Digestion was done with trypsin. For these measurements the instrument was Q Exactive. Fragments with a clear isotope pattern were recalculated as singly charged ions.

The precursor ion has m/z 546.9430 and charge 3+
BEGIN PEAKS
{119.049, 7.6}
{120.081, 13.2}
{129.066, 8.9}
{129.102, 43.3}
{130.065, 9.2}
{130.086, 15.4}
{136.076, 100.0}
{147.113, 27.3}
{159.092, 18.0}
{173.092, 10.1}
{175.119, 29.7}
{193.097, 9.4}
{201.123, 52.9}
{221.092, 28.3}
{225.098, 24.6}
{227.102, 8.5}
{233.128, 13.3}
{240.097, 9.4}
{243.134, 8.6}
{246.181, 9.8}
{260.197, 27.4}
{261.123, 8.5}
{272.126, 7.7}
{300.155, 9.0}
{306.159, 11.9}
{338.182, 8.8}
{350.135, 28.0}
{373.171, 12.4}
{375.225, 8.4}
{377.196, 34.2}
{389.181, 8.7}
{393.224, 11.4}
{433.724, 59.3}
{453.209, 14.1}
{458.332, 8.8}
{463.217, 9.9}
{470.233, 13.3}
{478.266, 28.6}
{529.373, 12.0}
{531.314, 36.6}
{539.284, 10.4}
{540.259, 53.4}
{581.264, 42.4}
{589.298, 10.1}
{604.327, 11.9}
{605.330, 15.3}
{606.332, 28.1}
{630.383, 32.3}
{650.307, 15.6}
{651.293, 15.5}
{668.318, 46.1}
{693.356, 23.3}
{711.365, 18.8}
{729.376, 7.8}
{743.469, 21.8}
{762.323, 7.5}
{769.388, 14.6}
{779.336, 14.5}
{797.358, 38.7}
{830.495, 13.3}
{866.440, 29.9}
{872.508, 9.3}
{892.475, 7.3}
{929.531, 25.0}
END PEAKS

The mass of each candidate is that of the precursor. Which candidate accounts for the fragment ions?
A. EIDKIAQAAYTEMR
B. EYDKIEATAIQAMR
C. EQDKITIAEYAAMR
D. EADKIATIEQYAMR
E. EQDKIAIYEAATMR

Final answer: D, EADKIATIEQYAMR.

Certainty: 0.99
Interpreted peaks: 136.08 -> imm. Y, 173.09 -> a2, 175.12 -> y1, 306.16 -> y2, 377.20 -> y3, 539.28 -> b5-H2O, 540.26 -> y4, 589.30 -> y10-H2O^2, 651.29 -> y5-NH3, 668.32 -> y5, 711.37 -> b7-H2O, 729.38 -> b7, 797.36 -> y6